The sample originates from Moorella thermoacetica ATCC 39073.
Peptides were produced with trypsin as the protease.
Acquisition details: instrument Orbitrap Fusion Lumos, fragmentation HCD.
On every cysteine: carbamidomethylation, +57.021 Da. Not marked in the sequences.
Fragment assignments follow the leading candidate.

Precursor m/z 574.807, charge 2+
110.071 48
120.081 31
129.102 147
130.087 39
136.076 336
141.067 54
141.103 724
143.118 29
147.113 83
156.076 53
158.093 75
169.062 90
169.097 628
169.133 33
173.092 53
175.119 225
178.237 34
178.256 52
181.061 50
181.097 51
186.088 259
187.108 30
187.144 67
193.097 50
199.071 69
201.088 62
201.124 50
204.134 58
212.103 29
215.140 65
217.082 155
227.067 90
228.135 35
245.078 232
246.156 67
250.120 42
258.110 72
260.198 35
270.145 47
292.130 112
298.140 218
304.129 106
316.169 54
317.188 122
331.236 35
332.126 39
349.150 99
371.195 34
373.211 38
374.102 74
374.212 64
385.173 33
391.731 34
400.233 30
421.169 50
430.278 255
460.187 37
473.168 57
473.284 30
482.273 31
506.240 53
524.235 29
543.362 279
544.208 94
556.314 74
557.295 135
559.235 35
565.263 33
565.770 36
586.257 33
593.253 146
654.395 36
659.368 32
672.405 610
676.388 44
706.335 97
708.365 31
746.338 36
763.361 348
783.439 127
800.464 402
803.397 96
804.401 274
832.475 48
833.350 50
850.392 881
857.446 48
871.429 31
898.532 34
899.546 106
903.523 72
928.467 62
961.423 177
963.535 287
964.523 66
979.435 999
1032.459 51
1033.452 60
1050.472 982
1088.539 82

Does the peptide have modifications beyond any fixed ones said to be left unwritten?
No, none.

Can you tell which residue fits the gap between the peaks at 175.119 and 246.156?
The gap equals 71.037 and corresponds to alanine (A), which has a residue mass of 71.037.

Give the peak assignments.
136.076,imm Y
158.093,a2
169.062,b2-17
175.119,y1
186.088,b2
246.156,y2
332.126,b3-17
349.150,b3
371.195,int(QEI)
391.731,y7-18^2+
421.169,int(YQE)
430.278,y4
460.187,b4-17
482.273,y8^2+
543.362,y5
654.395,y6-18
672.405,y6
783.439,y7-17
800.464,y7
963.535,y8

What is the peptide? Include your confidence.
ANYQEILAAR, 99%

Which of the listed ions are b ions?
b2 and b3.

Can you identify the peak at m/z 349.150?
m/z 349.150: b3, the first 3 residues (ANY), charge 1+.

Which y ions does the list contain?
y1, y2, y4, y5, y6, y7 and y8.